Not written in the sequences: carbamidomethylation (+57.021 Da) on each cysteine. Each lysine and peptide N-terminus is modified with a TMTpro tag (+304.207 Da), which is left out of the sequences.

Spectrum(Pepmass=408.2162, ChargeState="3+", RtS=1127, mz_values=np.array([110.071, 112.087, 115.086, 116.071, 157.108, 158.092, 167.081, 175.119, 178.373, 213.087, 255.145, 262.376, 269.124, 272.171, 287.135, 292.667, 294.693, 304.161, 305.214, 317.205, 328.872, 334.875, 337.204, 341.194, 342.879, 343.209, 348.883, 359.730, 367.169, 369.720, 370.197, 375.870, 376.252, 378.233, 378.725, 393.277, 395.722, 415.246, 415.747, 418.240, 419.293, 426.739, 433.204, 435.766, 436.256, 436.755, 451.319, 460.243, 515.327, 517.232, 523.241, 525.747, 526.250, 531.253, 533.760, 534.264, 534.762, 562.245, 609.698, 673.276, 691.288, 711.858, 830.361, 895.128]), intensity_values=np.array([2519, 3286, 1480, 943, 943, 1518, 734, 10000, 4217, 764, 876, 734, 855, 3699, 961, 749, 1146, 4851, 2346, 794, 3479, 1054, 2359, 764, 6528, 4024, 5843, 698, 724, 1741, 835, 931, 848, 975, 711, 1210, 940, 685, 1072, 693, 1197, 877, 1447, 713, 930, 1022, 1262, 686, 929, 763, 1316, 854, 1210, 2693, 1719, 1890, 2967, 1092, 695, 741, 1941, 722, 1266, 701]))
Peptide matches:
1. AREEEER, probability 0.99
Modifications: only the fixed ones
Molecular formula: C43[13C]7H84N14[15N]2O19
Calculated monoisotopic mass: 1221.6274 Da
Mass error: -0.5 ppm
Explained intensity: 31%
Cleavages seen: 6 of 6
Order not fixed by the main ion series: none
Marked peaks: 112.087 is Imm-R-NH3; 157.108 is y1-H2O; 158.092 is y1-NH3; 175.119 is y1; 287.135 is y2-NH3; 304.161 is y2; 305.214 is cleaved tag; 376.252 is b1; 395.722 is b4^2; 433.204 is y3; 460.243 is b5^2; 515.327 is b2-NH3; 562.245 is y4; 673.276 is y5-H2O; 691.288 is y5; 830.361 is y6-NH3

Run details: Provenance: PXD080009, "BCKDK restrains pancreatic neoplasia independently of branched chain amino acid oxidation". Taxon: Mus musculus. Conditions of this sample: material: pancreas tissue; extract: phosphopeptide enrichment (Fe-NTA). The protease used was trypsin. MS instrument: Orbitrap Fusion Lumos | fragmentation: HCD.